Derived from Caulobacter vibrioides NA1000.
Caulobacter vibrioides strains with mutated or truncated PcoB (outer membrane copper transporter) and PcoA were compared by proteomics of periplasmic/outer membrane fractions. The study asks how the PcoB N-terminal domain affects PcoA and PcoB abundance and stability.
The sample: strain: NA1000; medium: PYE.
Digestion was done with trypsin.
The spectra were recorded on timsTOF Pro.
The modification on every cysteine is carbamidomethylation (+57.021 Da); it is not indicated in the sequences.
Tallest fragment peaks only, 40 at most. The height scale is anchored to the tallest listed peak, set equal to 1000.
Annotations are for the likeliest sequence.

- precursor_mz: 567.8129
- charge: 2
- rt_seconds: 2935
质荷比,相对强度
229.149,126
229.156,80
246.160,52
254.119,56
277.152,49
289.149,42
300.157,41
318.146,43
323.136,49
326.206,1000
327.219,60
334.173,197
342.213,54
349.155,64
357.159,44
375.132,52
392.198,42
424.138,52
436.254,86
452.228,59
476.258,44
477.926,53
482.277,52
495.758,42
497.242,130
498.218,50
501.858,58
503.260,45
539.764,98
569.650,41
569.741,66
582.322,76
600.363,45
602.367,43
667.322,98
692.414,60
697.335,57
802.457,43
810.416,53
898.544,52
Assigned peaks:
- y2, 229.156
- y3, 326.206
- b3, 334.173
- y4-H2O, 436.254
- b4, 497.242
Matches:
- GYIYIAQPPL - 60%
Neutral mass: 1133.611 Da